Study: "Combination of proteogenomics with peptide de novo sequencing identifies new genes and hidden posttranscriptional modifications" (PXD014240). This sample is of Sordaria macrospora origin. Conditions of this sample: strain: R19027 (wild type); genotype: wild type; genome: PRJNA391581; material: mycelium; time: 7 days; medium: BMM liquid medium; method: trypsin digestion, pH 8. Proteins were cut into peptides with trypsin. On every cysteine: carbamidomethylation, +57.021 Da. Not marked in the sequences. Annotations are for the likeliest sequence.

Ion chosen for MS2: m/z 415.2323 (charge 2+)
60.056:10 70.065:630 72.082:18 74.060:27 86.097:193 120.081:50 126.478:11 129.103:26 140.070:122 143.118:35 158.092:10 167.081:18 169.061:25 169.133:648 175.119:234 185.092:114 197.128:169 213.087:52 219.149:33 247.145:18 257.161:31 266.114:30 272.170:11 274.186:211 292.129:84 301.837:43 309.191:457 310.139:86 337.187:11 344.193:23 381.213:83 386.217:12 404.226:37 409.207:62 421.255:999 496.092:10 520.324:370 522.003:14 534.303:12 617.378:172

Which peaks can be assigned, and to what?
y(3) = 421.255, internal PV-CO = 169.133, Imm-P = 70.065, y(5)(2+) = 309.191, y(4) = 520.324, y(1) = 175.119, y(2) = 274.186, y(5) = 617.378, internal PV = 197.128, a(2) = 185.092, b(3) = 310.139, b(3)-H2O = 292.129, a(4) = 381.213, b(4) = 409.207, b(2) = 213.087, Imm-F = 120.081, y(3)-NH3 = 404.226, internal VF-CO = 219.149, y(2)-NH3 = 257.161, Imm-T = 74.060, internal PVF = 344.193, internal VF = 247.145, Imm-V = 72.082, y(1)-NH3 = 158.092

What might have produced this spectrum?
[Gln->pyro-Glu]-QTPVFVR (0.99)

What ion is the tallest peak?
m/z 421.255 is y(3): the last 3 residues (FVR), charge 1+.